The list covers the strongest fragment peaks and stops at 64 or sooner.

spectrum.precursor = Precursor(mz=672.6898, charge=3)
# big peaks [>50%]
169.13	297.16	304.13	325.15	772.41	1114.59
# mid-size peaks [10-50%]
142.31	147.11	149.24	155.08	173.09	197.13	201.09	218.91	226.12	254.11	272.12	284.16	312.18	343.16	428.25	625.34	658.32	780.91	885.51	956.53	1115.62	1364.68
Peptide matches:
1) EAAALPVSYGTAIFALEHR: 99%
PTMs: none; Elemental formula: C92H142N24O27; Theoretical neutral mass: 2015.0476 Da; Error: -0.0 ppm; Explained intensity: 70%; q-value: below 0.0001
Interpreted peaks: 169.13 internal-PV-CO, 173.09 a(2), 197.13 internal-PV, 201.09 b(2), 254.11 b(3)-H2O, 272.12 b(3), 284.16 internal-PVS, 312.18 y(2), 325.15 b(4)-H2O, 343.16 b(4), 625.34 y(5), 772.41 y(6), 780.91 y(14)++, 885.51 y(7), 956.53 y(8), 1114.59 y(10), 1364.68 y(12)

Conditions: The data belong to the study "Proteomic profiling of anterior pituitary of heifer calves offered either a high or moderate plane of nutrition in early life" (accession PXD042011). The biological material was derived from Bos taurus. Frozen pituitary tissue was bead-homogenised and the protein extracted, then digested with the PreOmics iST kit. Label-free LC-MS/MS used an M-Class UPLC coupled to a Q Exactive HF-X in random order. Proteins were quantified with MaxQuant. Recorded for this sample: material: anterior pituitary; time: 21 weeks of age. enzyme=trypsin. Fragmentation was done with HCD.